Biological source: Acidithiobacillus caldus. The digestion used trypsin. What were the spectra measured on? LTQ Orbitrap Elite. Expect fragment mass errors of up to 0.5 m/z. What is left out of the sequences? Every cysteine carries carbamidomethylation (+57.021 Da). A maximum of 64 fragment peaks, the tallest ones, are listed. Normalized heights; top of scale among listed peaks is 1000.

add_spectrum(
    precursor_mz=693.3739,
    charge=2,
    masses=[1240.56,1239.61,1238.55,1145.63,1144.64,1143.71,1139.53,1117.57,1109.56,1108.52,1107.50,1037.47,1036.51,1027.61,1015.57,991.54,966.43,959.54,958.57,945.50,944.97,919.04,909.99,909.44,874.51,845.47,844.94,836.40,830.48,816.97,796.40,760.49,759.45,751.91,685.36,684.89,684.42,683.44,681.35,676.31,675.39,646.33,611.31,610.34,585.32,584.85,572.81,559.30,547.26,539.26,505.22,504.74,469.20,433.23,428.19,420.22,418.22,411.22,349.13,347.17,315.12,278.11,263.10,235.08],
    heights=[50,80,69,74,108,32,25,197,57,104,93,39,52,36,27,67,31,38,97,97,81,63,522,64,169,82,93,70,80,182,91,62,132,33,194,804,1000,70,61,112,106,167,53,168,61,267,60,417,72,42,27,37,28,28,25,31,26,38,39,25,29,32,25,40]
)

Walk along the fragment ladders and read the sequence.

The uncharged mass of the precursor at m/z 693.3739 (2+) is 1384.733 Da.

From the C-terminus, the y series, with water plus one proton (19.018) as its origin:
y? 347.17: +328.15 = residues left unassigned
y? 418.22: +71.05 = A
y? 547.26: +129.04 = E
y? 646.33: +99.07 = V
y? 759.45: +113.12 = L/I
y? 830.48: +71.03 = A
y? 958.57: +128.09 = K/Q
y? 1144.64: +186.07 = W
From the end of the y ladder to the whole peptide (MH+): 241.10 = possibly K/Q + L/I

Reading the b ions from the N-terminus, with a proton (1.007) as the start:
b? 428.19: +427.18 = residues left unassigned
b? 1239.61: +811.42 = residues left unassigned
Difference between MH+ less water and the last b ion: 128.12 = K/Q

From b 1239.61, y 347.17 and the neutral mass: 200.03 = possibly A + E, or L/I + S, or T + V

Sequence with mass gaps: [gap 241.10]W(K/Q)ALVEA[gap 200.03](K/Q). Each L may be isoleucine.

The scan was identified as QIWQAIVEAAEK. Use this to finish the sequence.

241.10: QI, 241.143 by calculation
200.03: AE, 200.080 by calculation
The whole peptide comes to 1384.735 Da, against 1384.733 measured.

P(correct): 0.99
Interpreted peaks:
- y3 +AEK, 347.17
- y4 +A, 418.22
- y5 +E, 547.26
- y6 +V, 646.33
- y7 +I, 759.45
- y8 +A, 830.48
- y9 +Q, 958.57
- y10 +W, 1144.64
- y10²⁺, 572.81
- b3 +QIW, 428.19
- b11, 1239.61
- b3-NH3, 411.22
- b4-NH3, 539.26
- b5-NH3, 610.34
- parent-H2O²⁺, 684.42
- b5-NH3 13C, 611.31
- y7 13C, 760.49
- y9 13C, 959.54
- y10 13C, 1145.63
- b11 13C, 1240.56